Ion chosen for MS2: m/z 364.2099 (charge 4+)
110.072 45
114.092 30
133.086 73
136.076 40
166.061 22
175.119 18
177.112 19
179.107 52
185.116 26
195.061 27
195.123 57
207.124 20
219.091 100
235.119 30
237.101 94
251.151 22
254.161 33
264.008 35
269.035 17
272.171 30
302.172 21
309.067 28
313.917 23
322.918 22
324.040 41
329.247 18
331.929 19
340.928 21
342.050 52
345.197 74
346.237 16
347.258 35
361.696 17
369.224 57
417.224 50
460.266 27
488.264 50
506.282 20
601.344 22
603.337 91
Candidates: {"RPYALLHPHPPR": "99%"}
Chemical formula: C68H104N22O14
Calculated monoisotopic mass: 1452.8102 Da
Precursor error: +0.2 ppm
Explained intensity: 35%
Bonds covered: 9 of 11
Ion assignments:
110.072 45 Imm-H
114.092 30 n/a
133.086 73 n/a
136.076 40 Imm-Y
166.061 22 n/a
175.119 18 y1
177.112 19 n/a
179.107 52 n/a
185.116 26 y3++
195.061 27 n/a
195.123 57 n/a
207.124 20 n/a
219.091 100 n/a
235.119 30 n/a
237.101 94 n/a
251.151 22 n/a
254.161 33 b2
264.008 35 n/a
269.035 17 n/a
272.171 30 y2
302.172 21 y5++
309.067 28 n/a
313.917 23 n/a
322.918 22 n/a
324.040 41 n/a
329.247 18 n/a
331.929 19 n/a
340.928 21 n/a
342.050 52 n/a
345.197 74 n/a
346.237 16 n/a
347.258 35 n/a
361.696 17 n/a
369.224 57 y3
417.224 50 b3
460.266 27 a4
488.264 50 b4
506.282 20 y4
601.344 22 b5
603.337 91 y5

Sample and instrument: Species of origin: Homo sapiens. The proteins had been digested by trypsin. Peptides were fragmented with HCD.